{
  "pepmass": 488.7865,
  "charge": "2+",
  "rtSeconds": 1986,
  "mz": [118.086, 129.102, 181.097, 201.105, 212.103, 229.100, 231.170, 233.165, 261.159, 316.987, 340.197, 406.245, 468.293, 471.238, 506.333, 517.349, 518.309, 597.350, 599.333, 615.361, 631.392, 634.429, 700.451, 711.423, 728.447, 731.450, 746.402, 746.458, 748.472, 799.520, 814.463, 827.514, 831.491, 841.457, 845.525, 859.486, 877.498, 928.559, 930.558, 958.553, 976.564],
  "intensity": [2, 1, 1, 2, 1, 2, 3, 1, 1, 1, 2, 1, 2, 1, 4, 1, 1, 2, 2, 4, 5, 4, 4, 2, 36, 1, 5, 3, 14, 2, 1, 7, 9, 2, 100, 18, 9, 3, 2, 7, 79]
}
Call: MPNKKFLV
Chance of being right: 0.99
Next best: none close
PTMs: none
Formula: C46H77N11O10S
Mass error: +0.9 ppm
Matched intensity: 85%
Bonds covered: 7 of 7
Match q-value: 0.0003
From protein: Centriolar coiled-coil protein of 110 kDa (CCP110, O43303)
Protein positions: 932-939
Taxon: Homo sapiens
Precursor neutral mass: 975.558 Da
Order not shown by the fragments: none
Interpreted peaks: 118.086 (y1+), 201.105 (a2+), 212.103 (internal PN), 229.100 (b2+), 231.170 (y2+), 233.165 (internal FL-CO), 261.159 (internal FL), 340.197 (internal PNK), 468.293 (internal PNKK), 471.238 (b4+), 506.333 (y4+), 517.349 (internal KKFL), 518.309 (internal NKKF), 599.333 (b5+), 615.361 (internal PNKKF), 634.429 (y5+), 728.447 (internal PNKKFL), 731.450 (y6-NH3+), 746.402 (b6+), 748.472 (y6+), 831.491 (a7+), 845.525 (y7+), 859.486 (b7+), 976.564 (p+)

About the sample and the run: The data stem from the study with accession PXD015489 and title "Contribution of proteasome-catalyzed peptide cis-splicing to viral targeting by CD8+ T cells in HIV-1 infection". The sample comes from Homo sapiens. No protease was used to prepare these peptides. Data were collected on Orbitrap Fusion Lumos.